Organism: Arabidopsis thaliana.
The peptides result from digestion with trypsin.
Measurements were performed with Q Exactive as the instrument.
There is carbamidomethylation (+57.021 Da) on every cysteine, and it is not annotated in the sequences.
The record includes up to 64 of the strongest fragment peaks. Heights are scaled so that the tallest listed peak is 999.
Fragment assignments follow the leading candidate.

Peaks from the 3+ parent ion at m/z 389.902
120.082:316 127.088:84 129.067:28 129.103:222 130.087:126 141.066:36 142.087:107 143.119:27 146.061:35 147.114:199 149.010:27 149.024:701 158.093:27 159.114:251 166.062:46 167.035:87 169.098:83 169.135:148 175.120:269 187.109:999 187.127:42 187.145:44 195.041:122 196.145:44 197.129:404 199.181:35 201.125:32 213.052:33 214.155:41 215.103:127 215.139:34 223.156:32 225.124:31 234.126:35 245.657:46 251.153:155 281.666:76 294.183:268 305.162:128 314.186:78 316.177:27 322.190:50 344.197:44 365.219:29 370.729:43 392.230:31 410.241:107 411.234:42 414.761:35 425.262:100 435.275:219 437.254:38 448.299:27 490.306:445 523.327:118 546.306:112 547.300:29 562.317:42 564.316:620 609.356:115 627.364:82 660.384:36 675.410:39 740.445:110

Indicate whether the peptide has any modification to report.
Modifications to report: none.

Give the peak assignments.
y1 +K (147.11), y2 +F (294.18), y3^2 +V (197.13), y4 +P (490.31), y4^2 (245.66), y5 +H (627.36), y5^2 (314.19), y6 +L (740.45), y6^2 (370.73), y1-H2O (129.10), y1-NH3 (130.09), b2-NH3 (225.12), b4-H2O (410.24), b5-H2O (523.33), b6-H2O (660.38), a2 (214.16), internal PVF (344.20), internal SVLH (437.25), imm. F (120.08)

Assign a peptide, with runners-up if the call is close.
QLSVLHPVFK
Confidence: high

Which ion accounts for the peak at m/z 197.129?
For m/z 197.129, the assignment is y3^2: the last 3 residues (VFK), charge 2+.

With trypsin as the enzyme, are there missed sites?
Count: 0.

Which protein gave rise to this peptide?
Linoleate 9S-lipoxygenase 1 (LOX1, Q06327), residues 537 to 546; number of other genes with the same peptide: 2.